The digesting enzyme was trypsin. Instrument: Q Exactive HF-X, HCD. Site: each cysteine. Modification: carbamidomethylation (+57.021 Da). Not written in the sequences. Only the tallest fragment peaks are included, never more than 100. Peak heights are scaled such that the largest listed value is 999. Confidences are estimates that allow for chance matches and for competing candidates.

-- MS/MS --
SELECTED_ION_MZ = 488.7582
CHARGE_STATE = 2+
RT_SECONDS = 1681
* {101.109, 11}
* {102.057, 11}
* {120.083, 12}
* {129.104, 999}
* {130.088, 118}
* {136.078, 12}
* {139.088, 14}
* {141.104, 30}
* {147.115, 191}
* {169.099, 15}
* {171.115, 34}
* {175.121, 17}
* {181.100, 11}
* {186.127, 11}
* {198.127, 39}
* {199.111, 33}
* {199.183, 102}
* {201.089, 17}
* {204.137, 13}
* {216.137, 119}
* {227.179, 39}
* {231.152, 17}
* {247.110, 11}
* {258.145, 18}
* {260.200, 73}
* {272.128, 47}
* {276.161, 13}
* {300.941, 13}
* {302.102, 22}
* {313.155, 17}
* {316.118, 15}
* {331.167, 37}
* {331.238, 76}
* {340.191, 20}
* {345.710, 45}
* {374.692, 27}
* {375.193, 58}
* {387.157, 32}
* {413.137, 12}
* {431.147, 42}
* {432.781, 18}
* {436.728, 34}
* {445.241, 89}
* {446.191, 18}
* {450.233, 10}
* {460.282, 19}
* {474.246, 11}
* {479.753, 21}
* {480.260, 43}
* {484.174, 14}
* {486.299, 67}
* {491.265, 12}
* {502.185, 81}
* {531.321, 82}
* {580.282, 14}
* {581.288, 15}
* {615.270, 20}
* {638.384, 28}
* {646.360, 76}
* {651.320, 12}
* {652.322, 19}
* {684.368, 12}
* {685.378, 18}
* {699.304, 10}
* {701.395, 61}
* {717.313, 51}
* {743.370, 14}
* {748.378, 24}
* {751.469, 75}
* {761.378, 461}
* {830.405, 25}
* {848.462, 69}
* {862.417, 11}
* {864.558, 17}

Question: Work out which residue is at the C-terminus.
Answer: Residue: lysine (K).

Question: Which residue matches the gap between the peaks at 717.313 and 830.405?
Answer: A difference of 113.092 is observed; it matches leucine or isoleucine (L/I), residue mass 113.084.

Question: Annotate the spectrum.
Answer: 147.115 is y1 +K, 260.200 is y2 +L, 331.238 is y3 +A, 460.282 is y4 +E, 531.321 is y5 +A, 761.378 is y7 +DD, 445.241 is y8²⁺ +K, 216.137 is b2 +SK, 331.167 is b3 +D, 446.191 is b4 +D, 717.313 is b7 +AEA, 830.405 is b8 +L, 129.104 is y1-H2O, 130.088 is y1-NH3, 743.370 is y7-H2O, 436.728 is y8-NH3²⁺, 198.127 is b2-H2O, 199.111 is b2-NH3, 313.155 is b3-H2O, 699.304 is b7-H2O, 479.753 is precursor-H2O²⁺, 272.128 is internal-AEA, 302.102 is internal-DDA, 316.118 is internal-DAE, 387.157 is internal-DAEA, 431.147 is internal-DDAE, 101.109 is K immonium, 102.057 is E immonium

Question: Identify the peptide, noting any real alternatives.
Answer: SKDDAEALK 99%

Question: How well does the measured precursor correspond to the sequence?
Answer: The deviation from the calculated m/z of 488.7509 is +14.9 ppm.

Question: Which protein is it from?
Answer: Large ribosomal subunit protein bL12 (rplL, A0AAW9K7U4, Carnobacterium maltaromaticum), residues 100 to 108.

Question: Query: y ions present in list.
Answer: y1, y2, y3, y4, y5, y7 and y8.